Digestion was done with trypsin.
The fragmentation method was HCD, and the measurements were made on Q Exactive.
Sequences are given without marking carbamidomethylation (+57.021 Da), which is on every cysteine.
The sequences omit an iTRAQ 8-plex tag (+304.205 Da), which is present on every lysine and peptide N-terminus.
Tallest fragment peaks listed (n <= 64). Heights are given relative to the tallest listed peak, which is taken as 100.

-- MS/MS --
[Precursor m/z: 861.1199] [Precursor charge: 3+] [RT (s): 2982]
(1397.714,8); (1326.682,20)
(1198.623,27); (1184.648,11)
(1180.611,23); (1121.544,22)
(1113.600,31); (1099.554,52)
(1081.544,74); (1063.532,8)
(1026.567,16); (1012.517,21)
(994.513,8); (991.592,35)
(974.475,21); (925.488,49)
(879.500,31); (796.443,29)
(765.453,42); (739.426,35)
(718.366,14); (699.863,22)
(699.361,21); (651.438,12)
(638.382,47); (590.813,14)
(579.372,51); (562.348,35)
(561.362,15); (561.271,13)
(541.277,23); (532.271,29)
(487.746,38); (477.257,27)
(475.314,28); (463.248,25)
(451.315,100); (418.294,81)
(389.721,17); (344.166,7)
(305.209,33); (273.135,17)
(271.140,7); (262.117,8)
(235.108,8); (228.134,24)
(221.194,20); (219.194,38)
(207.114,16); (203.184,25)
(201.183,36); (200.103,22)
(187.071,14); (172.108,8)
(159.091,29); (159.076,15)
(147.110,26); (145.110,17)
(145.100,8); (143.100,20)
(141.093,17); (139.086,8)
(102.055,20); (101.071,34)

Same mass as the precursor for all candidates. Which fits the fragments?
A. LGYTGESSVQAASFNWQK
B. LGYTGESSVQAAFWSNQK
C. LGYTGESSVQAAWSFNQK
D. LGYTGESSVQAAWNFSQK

A, that is, LGYTGESSVQAASFNWQK. Ion types: b and y; matched: 18 for A, 15 for B, 15 for C and 15 for D.

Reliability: 0.99
Peak identities: 451.315 = y1, 579.372 = y2, 765.453 = y3, 879.500 = y4, 1026.567 = y5, 1113.600 = y6, 1184.648 = y7, 418.294 = b1, 475.314 = b2, 638.382 = b3, 739.426 = b4, 796.443 = b5, 925.488 = b6, 1012.517 = b7, 1099.554 = b8, 1198.623 = b9, 1326.682 = b10, 1397.714 = b11, 561.362 = y2-H2O, 562.348 = y2-NH3, 994.513 = b7-H2O, 1081.544 = b8-H2O, 1180.611 = b9-H2O, 159.076 = internal TG, 172.108 = internal QA-CO, 187.071 = internal GE, 200.103 = internal QA, 207.114 = internal SF-CO, 228.134 = internal VQ, 235.108 = internal SF, 262.117 = internal FN, 271.140 = internal QAA, 101.071 = imm. Q, 102.055 = imm. E, 159.091 = imm. W, 305.209 = intact tag